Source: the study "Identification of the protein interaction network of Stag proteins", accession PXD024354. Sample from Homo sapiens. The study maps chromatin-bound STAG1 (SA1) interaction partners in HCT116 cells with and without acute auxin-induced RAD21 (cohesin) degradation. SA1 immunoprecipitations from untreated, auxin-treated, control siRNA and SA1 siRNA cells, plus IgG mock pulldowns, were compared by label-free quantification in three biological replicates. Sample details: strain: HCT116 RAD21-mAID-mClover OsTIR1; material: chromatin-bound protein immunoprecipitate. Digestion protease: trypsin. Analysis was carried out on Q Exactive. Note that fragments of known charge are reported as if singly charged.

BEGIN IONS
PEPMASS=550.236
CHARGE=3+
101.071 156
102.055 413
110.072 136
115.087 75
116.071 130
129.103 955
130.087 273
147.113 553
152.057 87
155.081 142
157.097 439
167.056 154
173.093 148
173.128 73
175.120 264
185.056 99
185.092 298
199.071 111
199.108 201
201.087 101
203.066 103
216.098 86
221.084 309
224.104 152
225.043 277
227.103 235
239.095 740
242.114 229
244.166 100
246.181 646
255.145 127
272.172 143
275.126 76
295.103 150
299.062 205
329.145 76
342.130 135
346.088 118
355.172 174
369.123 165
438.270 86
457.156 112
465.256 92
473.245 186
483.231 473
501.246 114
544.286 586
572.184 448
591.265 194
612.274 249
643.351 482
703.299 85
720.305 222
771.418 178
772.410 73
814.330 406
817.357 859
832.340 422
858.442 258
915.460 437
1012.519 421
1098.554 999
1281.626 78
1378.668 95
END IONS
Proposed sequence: ESRQESDPEDDDVK
Match probability: 0.90
Modified residues: none; Calculated mass: 1647.6860 Da; Backbone bonds with an ion: 6 of 13; From protein: Pinin (PNN, Q9H307); Measured neutral mass: 1647.686 Da; Order taken from the database: E1-Q4, E5-D7
Identified fragments: 101.07 = Imm-Q | 102.06 = a1 | 129.10 = y1-H2O | 130.09 = y1-NH3 | 147.11 = y1 | 199.07 = b2-H2O | 246.18 = y2 | 342.13 = int DPE | 346.09 = int DDD | 355.17 = b3-H2O | 457.16 = int DPED | 473.25 = a4 | 483.23 = b4-H2O | 501.25 = b4 | 572.18 = int PEDDD | 591.27 = y5 | 612.27 = b5-H2O | 720.31 = y6 | 814.33 = b7-H2O | 817.36 = y7 | 832.34 = b7